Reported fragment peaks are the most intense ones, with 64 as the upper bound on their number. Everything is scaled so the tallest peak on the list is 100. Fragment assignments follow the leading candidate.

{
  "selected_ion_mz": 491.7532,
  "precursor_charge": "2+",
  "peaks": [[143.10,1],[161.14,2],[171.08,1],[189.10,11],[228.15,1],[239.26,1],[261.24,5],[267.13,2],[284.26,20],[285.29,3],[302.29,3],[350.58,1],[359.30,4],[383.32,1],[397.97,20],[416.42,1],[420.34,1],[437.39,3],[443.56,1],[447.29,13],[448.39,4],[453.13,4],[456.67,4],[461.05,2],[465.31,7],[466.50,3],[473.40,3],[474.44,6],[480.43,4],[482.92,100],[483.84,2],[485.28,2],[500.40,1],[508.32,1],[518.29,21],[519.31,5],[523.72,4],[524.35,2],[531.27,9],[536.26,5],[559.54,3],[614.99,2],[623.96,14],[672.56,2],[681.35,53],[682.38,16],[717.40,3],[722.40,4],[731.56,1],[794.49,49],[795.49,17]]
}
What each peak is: {"482.92": "prec-18^2", "681.35": "y6", "794.49": "y7", "518.29": "y5", "284.26": "b3-18", "397.97": "y7^2", "795.49": "y7+i", "682.38": "y6+i", "447.29": "y4", "189.10": "b2", "465.31": "b4", "261.24": "y3", "536.26": "b5", "722.40": "b6", "302.29": "b3", "466.50": "b4+i", "161.14": "a2"}
Rank 1: STLYAWGGK
Estimated probability: 0.99
PTMs: none
Chemical formula: C46H67N11O13
Calculated mass: 981.4920 Da
Bond coverage: 5 of 8
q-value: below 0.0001

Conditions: The study covers Bathymodiolus thermophilus and Bathymodiolus azoricus. Experimental condition: material: gill tissue. The protease used was trypsin. MS2 resolution: low (0.5 m/z tolerance).